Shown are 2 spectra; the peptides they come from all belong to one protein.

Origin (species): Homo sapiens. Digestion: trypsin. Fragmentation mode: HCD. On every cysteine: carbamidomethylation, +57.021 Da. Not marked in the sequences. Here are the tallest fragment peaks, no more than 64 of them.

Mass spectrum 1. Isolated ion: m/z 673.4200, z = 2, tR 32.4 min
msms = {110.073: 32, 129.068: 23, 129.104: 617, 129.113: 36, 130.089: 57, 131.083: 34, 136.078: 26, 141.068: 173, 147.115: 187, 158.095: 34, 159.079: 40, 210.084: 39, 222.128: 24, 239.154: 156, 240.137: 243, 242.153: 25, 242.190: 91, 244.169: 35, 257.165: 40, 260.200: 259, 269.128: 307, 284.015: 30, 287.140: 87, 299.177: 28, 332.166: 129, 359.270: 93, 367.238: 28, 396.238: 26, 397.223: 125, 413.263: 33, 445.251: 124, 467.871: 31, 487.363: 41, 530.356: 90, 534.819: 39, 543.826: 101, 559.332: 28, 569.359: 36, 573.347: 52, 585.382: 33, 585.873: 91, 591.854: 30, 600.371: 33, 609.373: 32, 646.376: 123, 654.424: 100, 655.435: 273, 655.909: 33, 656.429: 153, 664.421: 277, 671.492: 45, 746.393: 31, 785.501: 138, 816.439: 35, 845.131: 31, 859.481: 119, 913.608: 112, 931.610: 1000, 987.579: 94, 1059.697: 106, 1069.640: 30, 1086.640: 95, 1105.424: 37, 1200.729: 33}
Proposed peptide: GTQKPYALKVLK, probability 99%
Labelled peaks:
y1: 147.115
y2: 260.200
y3: 359.270
y4: 487.363
y6: 671.492
y8: 931.610
y9: 1059.697
y9^2+: 530.356
b2: 159.079
b3: 287.140
b7: 746.393
b8: 859.481
b9: 987.579
b10: 1086.640
b10^2+: 543.826
b11^2+: 600.371
y1-H2O: 129.104
y1-NH3: 130.089
y2-H2O: 242.190
y10-NH3^2+: 585.873
b2-H2O: 141.068
b3-H2O: 269.128
b4-H2O: 397.223
b10-H2O^2+: 534.819
b11-NH3^2+: 591.854
a2: 131.083
parent-H2O^2+: 664.421
internal-QK: 257.165
internal-PYA: 332.166
internal-PYAL: 445.251
internal-PYALK: 573.347
imm Y: 136.078

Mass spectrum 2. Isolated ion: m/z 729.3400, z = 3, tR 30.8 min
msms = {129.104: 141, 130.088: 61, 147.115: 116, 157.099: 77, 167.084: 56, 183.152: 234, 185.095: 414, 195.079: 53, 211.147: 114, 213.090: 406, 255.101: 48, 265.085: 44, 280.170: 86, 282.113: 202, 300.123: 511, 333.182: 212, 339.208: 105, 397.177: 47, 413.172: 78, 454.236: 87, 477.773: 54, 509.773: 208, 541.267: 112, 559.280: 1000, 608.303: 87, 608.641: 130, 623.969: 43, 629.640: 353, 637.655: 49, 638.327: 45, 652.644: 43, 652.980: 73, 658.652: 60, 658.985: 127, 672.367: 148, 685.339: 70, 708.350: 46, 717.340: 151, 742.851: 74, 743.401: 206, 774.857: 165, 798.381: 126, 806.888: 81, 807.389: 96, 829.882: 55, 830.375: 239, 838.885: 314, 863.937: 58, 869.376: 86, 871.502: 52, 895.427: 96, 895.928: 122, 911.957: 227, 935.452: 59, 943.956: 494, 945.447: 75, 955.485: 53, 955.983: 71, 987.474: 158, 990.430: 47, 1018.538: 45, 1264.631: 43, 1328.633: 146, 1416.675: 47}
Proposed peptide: DPSPIQDGNEDM[Oxidation]KAIPEGEK, probability 99%
Labelled peaks:
y1: 147.115
y3: 333.182
y5: 559.280
y6: 672.367
y7: 743.401
y8: 871.502
y9: 1018.538
y9^2+: 509.773
y13^2+: 717.340
y14^2+: 774.857
y15^2+: 838.885
y16^2+: 895.427
y17^2+: 943.956
y17^3+: 629.640
y18^2+: 987.474
y18^3+: 658.652
b2: 213.090
b3: 300.123
b4: 397.177
b6: 638.327
y1-H2O: 129.104
y1-NH3: 130.088
y5-H2O: 541.267
y9-CH4SO^2+: 477.773
y13-CH4SO^2+: 685.339
y15-CH4SO^2+: 806.888
y15-H2O^2+: 829.882
y15-NH3^2+: 830.375
y17-CH4SO^2+: 911.957
y17-NH3^2+: 935.452
b2-H2O: 195.079
b3-H2O: 282.113
a2: 185.095
internal-PI-CO: 183.152
internal-PI: 211.147
internal-PIQ: 339.208
internal-PEGE: 413.172
internal-PIQD: 454.236
y18^3+ M+1: 658.985
y15-CH4SO^2+ M+1: 807.389
y16^2+ M+1: 895.928

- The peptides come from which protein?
  Calcium/calmodulin-dependent protein kinase type IV (CAMK4, Q16566).

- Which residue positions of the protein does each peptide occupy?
  GTQKPYALKVLK (67-78), DPSPIQDGNEDMKAIPEGEK (358-377).

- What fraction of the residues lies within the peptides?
  32 of 473 amino acid residues (7%).